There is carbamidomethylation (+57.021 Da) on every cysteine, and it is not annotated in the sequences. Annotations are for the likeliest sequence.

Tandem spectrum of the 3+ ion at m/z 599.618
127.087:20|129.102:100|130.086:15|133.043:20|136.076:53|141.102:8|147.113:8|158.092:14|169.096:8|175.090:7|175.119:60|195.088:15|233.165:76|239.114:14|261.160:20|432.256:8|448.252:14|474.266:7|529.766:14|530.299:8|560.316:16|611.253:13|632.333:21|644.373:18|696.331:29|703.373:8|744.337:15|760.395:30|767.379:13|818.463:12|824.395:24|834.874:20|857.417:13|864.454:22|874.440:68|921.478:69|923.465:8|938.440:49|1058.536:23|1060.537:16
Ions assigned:
ion	m/z
y1	175.119
y4	474.266
y6	644.373
y8	864.454
y9	921.478
y10	1058.536
y15^2	834.874
y1-NH3	158.092
y14-H2O^2	744.337
immonium C(cam)	133.043
immonium Y	136.076
Likeliest peptide: KYGTCEHGGYGLGLER
Probability correct: 0.90
Chemical formula: C77H117N23O25S
Calculated mass: 1795.8312 Da
Bond coverage: 7 of 15
From protein: Asparagine--tRNA ligase, cytoplasmic (DPMN_115453, A0A9D4QSH3)
Species: Dreissena polymorpha
Precursor neutral mass: 1795.832 Da
Residues the ladder does not order: Y2-E6, G9-Y10, G11-L12, G13-E15

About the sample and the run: The analysed material came from Dreissena polymorpha. Proteins were cut into peptides with trypsin. Analysis was carried out on Q Exactive HF.